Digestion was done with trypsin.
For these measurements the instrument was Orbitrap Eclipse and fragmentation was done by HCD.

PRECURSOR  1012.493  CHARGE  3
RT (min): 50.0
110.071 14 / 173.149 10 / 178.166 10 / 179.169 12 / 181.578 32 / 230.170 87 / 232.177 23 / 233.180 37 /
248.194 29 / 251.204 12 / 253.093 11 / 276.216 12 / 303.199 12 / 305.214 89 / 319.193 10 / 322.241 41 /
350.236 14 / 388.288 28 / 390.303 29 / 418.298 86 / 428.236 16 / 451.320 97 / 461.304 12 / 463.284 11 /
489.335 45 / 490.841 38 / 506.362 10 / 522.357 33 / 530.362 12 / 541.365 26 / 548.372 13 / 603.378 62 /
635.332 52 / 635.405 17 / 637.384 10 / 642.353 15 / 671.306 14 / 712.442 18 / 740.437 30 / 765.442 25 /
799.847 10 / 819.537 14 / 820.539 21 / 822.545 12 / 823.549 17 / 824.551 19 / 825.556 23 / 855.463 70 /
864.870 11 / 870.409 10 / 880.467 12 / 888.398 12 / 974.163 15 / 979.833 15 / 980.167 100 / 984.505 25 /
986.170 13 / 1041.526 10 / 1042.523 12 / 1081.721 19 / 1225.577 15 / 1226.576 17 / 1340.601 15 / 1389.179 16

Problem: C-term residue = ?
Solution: That is lysine (K).

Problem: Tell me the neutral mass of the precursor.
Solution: A neutral mass of 3034.457 Da follows from (m/z − 1.00728) × 3.

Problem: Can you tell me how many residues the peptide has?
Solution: The peptide is 18 residues long.

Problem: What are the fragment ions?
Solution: y1 (451.320) | y3^2+ (490.841) | y4 (1081.721) | y4^2+ (541.365) | b1 (418.298) | b2 (489.335) | b3 (603.378) | b4 (740.437) | b5 (855.463) | b5^2+ (428.236) | b6 (984.505) | b7 (1041.526) | b9-H3PO4 (1225.577) | b10-H3PO4 (1340.601) | b12-H3PO4^2+ (799.847) | a1 (390.303) | a4 (712.442) | precursor-H3PO4^3+ (979.833) | H immonium (110.071) | whole tag (305.214) | b7 iso1 (1042.523) | b9-H3PO4 iso1 (1226.576)

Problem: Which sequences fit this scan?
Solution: [+304.2071]-LANHDEGS[+79.9663]DDEEEETPK[+304.2071]K[+304.2071] (prob. 0.99)